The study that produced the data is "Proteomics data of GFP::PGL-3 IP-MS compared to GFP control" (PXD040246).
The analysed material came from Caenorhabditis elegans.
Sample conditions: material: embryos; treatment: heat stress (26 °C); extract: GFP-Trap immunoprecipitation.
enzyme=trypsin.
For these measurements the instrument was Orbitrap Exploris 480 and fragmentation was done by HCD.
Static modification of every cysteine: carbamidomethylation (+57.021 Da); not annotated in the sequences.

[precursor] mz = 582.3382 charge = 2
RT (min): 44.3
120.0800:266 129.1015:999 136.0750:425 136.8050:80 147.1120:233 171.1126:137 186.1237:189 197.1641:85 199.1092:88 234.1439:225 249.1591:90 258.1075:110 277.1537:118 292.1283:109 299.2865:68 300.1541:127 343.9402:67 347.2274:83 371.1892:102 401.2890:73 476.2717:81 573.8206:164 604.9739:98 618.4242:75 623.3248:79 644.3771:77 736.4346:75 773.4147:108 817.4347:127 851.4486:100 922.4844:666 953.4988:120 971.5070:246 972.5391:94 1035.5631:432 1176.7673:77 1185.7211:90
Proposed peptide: KLADLFELSK, probability 99%
Modifications: none
Calculated mass: 1162.6598 Da
Precursor mass error: +1.8 ppm
Intensity explained: 55%
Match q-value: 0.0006
From protein: Eukaryotic translation initiation factor 3 subunit C (eif-3.C, O02328)
Location: 763-772
Organism: Caenorhabditis elegans
Measured neutral mass: 1162.662 Da
Explained peaks:
129.1015 → y1-H2O
922.4844 → y8
1035.5631 → y9
120.0800 → imm(F)
147.1120 → y1
234.1439 → y2
573.8206 → precursor-NH3²⁺
300.1541 → int. LAD
817.4347 → b7
851.4486 → y7
347.2274 → y3
476.2717 → y4